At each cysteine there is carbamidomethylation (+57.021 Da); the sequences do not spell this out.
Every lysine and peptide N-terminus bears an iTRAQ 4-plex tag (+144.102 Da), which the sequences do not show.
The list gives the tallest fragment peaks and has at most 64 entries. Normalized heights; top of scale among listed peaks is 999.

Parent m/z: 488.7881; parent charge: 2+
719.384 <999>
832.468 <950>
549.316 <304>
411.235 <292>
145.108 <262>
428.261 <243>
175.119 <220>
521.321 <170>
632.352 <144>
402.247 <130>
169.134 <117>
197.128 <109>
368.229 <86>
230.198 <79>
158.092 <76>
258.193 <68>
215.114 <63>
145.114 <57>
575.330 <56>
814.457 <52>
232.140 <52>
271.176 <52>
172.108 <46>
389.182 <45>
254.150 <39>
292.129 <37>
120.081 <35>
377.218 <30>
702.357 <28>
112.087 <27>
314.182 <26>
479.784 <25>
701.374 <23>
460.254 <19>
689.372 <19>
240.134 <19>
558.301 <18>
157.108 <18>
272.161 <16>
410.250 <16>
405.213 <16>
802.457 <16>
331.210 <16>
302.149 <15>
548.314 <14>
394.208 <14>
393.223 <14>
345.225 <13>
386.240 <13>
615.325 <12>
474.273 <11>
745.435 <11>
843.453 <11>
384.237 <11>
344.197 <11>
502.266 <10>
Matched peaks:
112.087 → imm. R-NH3
120.081 → imm. F
145.108 → tag ion
157.108 → y1-H2O
158.092 → y1-NH3
169.134 → internal-PV-CO
175.119 → y1
197.128 → internal-PV
215.114 → y2-NH3
230.198 → a1
232.140 → y2
254.150 → internal-PVG
258.193 → b1
292.129 → internal-SGF
302.149 → internal-GFP
314.182 → y3-NH3
331.210 → y3
344.197 → internal-FPV
345.225 → b2
384.237 → b3-H2O
389.182 → internal-SGFP
402.247 → b3
410.250 → y4-H2O
411.235 → y4-NH3
428.261 → y4
479.784 → p-H2O++
521.321 → a4
549.316 → b4
558.301 → y5-NH3
575.330 → y5
615.325 → y6-NH3
632.352 → y6
701.374 → y7-H2O
702.357 → y7-NH3
719.384 → y7
745.435 → b6
802.457 → b7
Sequence: ISGFPVGR 0.99
Chemical formula: C42[13C]3H73N12[15N]O11
Error: -0.7 ppm
Bonds covered: 7 of 7
Source protein: L-lactate dehydrogenase C chain (Ldhc, P00342)
Location: 150-157
Organism: Mus musculus
Stretches of unproven order: none

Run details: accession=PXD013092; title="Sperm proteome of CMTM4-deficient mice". The analysed material came from Mus musculus. Proteins were subjected to digestion with trypsin. Acquisition instrument: Q Exactive.